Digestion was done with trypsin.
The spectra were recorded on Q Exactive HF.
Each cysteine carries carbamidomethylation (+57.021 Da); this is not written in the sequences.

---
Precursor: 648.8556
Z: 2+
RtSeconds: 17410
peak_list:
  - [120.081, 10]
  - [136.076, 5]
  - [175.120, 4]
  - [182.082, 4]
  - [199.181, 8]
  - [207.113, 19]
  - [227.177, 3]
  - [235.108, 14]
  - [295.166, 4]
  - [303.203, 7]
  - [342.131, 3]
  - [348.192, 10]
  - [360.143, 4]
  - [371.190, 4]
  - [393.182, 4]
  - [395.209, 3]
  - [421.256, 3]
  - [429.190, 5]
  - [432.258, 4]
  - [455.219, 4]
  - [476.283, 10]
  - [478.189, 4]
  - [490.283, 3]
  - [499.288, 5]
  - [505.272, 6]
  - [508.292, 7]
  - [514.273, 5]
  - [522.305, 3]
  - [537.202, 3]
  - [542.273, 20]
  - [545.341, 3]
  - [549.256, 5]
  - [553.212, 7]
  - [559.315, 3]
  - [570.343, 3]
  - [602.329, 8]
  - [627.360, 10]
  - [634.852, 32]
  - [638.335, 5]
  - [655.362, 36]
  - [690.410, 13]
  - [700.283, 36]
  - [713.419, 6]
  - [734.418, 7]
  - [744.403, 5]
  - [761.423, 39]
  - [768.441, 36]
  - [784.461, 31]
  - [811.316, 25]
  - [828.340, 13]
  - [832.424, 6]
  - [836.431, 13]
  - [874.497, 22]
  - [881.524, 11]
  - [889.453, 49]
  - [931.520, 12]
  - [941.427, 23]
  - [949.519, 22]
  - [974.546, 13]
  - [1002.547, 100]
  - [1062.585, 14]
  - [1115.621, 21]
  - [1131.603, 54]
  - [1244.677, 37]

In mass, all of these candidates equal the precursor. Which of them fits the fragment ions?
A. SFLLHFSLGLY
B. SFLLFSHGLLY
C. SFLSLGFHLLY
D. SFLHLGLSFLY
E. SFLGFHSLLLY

Select B (SFLLFSHGLLY). The number of matched b and y ions is 10 for A, 12 for B, 9 for C, 10 for D and 9 for E.

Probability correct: 99%
Peak identities: immonium F at 120.081, immonium Y at 136.076, y1 at 182.082, a2 at 207.113, b2 at 235.108, y2 at 295.166, b3 at 348.192, internal HGLL at 421.256, internal FSHG at 429.190, y5 at 602.329, b7 at 832.424, y7 at 836.431, b8 at 889.453, y8-H2O at 931.520, y8 at 949.519, a9 at 974.546, b9 at 1002.547, y9 at 1062.585, b10 at 1115.621